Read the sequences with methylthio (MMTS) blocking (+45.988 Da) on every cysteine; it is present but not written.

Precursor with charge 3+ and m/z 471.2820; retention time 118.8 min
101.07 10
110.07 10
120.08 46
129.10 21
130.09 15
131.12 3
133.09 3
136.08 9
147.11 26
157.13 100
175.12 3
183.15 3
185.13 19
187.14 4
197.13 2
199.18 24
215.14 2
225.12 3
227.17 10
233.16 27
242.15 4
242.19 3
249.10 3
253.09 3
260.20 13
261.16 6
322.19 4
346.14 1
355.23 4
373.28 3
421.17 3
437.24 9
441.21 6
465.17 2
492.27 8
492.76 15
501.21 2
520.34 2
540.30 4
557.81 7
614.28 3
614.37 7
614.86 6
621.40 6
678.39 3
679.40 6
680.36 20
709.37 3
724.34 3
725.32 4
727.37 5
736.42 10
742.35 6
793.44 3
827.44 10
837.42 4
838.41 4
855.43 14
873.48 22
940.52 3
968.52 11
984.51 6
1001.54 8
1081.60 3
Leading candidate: AILLQHDTFLLK, probability 0.99
Formula: C67H110N16O17
Calculated monoisotopic mass: 1410.8235 Da
Precursor mass error: +0.5 ppm
Explained intensity: 73%
Cleavages seen: 10 of 11
Protein match: Cell division cycle protein CDT1 (TAH11, P47112)
Protein positions: 35-46
Organism: Saccharomyces cerevisiae
Neutral mass: 1410.824 Da
Order taken from the database: A1-I2
Annotated peaks: 147.11 y1+ +K | 260.20 y2+ +L | 373.28 y3+ +L | 187.14 y3++ | 520.34 y4+ +F | 621.40 y5+ +T | 736.42 y6+ +D | 873.48 y7+ +H | 437.24 y7++ | 1001.54 y8+ +Q | 557.81 y9++ +L | 185.13 b2+ +AI | 129.10 y1-H2O+ | 130.09 y1-NH3+ | 242.19 y2-H2O+ | 984.51 y8-NH3+ | 492.27 y8-H2O++ | 492.76 y8-NH3++ | 157.13 a2+ | 199.18 internal IL-CO | 227.17 internal IL | 233.16 internal FL-CO | 242.15 internal LQ | 253.09 internal HD | 261.16 internal FL | 355.23 internal LLQ | 501.21 internal HDTF | 101.07 immonium Q | 110.07 immonium H | 120.08 immonium F

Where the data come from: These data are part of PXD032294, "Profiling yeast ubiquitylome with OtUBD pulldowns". The biological source of the sample is Saccharomyces cerevisiae. The sample: material: whole cell lysate, affinity pulldown eluate; medium: YPD; time: mid-exponential phase. Digestion of the proteins employed trypsin. MS used: Q Exactive.